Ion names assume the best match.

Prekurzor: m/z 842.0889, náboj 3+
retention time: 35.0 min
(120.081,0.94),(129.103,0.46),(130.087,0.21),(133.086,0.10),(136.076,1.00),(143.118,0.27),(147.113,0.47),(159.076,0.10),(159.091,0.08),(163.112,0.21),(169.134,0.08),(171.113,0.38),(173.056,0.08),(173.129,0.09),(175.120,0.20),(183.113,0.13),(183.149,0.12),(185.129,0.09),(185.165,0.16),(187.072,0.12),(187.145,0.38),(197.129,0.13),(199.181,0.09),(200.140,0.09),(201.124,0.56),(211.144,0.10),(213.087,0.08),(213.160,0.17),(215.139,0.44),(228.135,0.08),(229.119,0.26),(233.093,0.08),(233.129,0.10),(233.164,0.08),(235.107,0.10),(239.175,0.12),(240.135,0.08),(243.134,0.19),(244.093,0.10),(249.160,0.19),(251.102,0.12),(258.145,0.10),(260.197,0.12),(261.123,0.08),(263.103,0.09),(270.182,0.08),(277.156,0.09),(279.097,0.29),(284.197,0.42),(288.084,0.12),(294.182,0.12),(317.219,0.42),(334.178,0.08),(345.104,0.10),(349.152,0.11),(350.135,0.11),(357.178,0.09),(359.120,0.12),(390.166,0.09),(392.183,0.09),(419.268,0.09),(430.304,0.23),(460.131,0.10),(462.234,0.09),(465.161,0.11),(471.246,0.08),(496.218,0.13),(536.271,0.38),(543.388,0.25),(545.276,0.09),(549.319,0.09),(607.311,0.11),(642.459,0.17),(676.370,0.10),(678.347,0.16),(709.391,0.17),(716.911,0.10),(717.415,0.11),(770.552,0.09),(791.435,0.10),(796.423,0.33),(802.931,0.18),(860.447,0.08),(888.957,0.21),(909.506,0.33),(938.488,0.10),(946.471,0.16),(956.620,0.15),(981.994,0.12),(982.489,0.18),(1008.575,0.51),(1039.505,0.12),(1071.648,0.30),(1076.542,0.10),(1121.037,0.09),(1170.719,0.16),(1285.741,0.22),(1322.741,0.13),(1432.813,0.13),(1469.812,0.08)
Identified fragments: 120.081: F immonium; 129.103: y1-H2O; 130.087: y1-NH3; 136.076: Y immonium; 143.118: a2; 147.113: y1; 171.113: b2; 244.093: int. ADG; 260.197: y2; 284.197: b3; 288.084: int. DGD; 317.219: y3; 334.178: int. GIY; 345.104: int. DGDG; 350.135: int. YDA; 359.120: int. DADG; 392.183: int. IYD; 430.304: y4; 465.161: int. YDAD; 543.388: y5; 642.459: y6; 716.911: y13^2; 717.415: y13^2 isotope; 770.552: y7; 802.931: y15^2; 860.447: y16^2; 888.957: y17^2; 946.471: y18^2; 956.620: y9; 981.994: y19^2; 982.489: y19^2 isotope; 1039.505: y20^2; 1071.648: y10; 1121.037: y21^2; 1170.719: y11; 1285.741: y12; 1432.813: y13
Best match: LGIYDADGDGDFDVDDAKVLLGLK, almost certain
Modified residues: none
Precursor error: +2.7 ppm
Share of listed intensity explained: 48%
Cleavages seen: 20 of 23
Source protein: Aspartyl/asparaginyl beta-hydroxylase (ASPH, Q12797)
Protein's organism: Homo sapiens
Precursor neutral mass: 2523.245 Da
Apparently also in the isolation window: TLFSNIVLSGGSTLFK (2+), giving 215.139: b2; 294.182: y2; 676.370: b6; 709.391: y7; 796.423: y8; 909.506: y9; 1008.575: y10; 1322.741: y13; 1469.812: y14

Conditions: The sample was prepared from Homo sapiens. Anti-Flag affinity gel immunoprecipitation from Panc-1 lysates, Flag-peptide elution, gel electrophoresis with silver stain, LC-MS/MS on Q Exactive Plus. Recorded for this sample: strain: Panc-1; material: pancreatic ductal adenocarcinoma cells; treatment: pull-down with bait Flag-PAI-1; extract: anti-Flag immunoprecipitate. Proteolysis: trypsin. Fragmentation: HCD; instrument: Q Exactive Plus.